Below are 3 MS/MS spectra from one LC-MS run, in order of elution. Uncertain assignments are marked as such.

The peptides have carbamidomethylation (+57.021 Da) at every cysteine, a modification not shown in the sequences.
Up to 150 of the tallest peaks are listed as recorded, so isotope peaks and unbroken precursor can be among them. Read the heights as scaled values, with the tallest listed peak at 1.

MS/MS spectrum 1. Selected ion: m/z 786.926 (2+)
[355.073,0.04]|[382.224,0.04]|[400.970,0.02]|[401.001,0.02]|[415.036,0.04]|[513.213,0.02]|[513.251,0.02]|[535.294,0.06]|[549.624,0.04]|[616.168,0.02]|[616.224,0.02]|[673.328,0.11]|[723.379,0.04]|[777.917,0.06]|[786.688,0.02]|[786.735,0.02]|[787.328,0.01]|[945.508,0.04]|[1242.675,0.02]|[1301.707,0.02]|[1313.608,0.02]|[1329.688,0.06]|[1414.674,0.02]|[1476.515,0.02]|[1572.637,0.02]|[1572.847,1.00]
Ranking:
1. GRNVLIEQQFGSPK (60%)
Precursor neutral mass: 1571.837 Da
Annotated peaks: 535.294 is y5+, 777.917 is prec-H2O++, 1242.675 is b11+, 1329.688 is b12+, 1572.847 is prec+

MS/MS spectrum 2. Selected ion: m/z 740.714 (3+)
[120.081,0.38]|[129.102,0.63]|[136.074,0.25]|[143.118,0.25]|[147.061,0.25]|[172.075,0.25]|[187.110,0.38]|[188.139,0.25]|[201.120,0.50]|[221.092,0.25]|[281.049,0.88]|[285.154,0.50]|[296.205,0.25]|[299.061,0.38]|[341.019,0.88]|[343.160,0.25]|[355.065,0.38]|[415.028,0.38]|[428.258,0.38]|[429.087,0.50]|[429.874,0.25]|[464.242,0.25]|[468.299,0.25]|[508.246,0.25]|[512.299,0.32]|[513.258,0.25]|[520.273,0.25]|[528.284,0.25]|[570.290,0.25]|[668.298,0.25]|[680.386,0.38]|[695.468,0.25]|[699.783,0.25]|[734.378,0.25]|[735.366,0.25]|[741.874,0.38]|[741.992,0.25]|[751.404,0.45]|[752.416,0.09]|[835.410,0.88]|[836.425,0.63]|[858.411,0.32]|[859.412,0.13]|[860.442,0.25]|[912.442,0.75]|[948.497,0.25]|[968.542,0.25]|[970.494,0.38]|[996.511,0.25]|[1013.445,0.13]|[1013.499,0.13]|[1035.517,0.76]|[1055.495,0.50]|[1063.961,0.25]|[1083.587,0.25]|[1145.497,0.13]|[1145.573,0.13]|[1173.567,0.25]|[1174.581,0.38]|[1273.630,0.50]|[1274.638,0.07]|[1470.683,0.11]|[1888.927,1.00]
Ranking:
1. DVFRQPDPFAVLTVDGSQTK (45%)
2. DVFRQPDPFAVITVDGSQTK (45%)
Precursor neutral mass: 2219.120 Da
Annotated peaks under the best match: 120.081 is immonium F, 129.102 is y1-H2O+, 187.110 is a2+, 520.273 is y5+, 734.378 is y7+, 735.366 is b13-NH3++, 835.410 is y8+, 858.411 is b7+, 859.412 is b7+ isotope, 948.497 is y9+, 1145.573 is a10+, 1173.567 is b10+

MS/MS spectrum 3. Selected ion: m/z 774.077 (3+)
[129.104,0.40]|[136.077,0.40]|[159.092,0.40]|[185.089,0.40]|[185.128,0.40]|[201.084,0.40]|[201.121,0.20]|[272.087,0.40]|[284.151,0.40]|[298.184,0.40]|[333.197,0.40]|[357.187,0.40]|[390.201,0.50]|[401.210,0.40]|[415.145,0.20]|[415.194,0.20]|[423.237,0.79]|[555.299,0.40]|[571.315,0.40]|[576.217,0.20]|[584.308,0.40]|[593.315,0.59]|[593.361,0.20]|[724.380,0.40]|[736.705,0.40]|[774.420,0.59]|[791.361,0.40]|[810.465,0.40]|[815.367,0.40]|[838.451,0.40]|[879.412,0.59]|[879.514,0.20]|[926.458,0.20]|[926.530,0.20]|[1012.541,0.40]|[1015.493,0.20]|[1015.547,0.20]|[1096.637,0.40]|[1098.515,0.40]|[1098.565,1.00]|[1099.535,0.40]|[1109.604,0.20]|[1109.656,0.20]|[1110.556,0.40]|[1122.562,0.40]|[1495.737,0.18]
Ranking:
1. IAKVPSNQAEAISSSLMGIFEK (60%)
Precursor neutral mass: 2319.209 Da
Annotated peaks: 129.104 is y1-H2O+, 185.128 is b2+, 555.299 is b11++, 724.380 is y6+, 1098.565 is y10+, 1109.604 is b11+

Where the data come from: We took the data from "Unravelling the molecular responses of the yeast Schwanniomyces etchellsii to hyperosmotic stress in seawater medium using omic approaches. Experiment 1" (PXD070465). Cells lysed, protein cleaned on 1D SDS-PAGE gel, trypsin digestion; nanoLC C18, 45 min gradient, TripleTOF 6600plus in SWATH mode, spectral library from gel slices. The sample: organism: Schwanniomyces etchellsii; strain: CECT 11406; material: yeast cells. The protease used was trypsin. MS instrument: TripleTOF 6600+.